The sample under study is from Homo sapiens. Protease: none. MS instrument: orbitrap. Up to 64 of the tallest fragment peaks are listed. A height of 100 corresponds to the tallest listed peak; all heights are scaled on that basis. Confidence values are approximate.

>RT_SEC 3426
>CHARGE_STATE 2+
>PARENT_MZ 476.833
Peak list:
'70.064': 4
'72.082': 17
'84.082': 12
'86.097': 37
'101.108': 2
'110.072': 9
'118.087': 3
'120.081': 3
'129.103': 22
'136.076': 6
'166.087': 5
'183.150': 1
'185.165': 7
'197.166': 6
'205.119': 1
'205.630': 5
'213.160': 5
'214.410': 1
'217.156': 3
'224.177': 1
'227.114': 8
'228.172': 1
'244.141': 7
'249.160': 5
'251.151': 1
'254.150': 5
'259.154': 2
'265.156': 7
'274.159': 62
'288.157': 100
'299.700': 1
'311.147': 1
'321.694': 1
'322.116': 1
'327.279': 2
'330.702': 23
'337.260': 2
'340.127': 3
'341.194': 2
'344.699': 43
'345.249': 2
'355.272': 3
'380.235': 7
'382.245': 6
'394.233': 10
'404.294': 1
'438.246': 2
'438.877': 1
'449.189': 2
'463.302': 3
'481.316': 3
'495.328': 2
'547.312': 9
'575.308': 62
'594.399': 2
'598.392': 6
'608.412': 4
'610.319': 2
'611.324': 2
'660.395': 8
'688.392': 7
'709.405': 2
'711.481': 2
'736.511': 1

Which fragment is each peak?
118.087	y(1)
217.156	y(2)
345.249	y(3)
598.392	y(6)
299.700	y(6)^2
711.481	y(7)
355.272	b(3)
608.412	b(6)
736.511	b(7)
224.177	b(2)-H2O
337.260	b(3)-H2O
101.108	a(1)
327.279	a(3)
70.064	P immonium
72.082	V immonium
84.082	K-NH3 immonium
86.097	L/I immonium

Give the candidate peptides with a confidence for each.
KILPGVKVV [99%]

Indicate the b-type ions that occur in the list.
b3, b6 and b7.

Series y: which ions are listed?
y1, y2, y3, y6 and y7.

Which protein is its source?
Disco-interacting protein 2 homolog B (DIP2B, Q9P265), residues 1367 to 1375.

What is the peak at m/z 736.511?
The signal at m/z 736.511 corresponds to b(7), namely the first 7 residues (KILPGVK), charge 1+.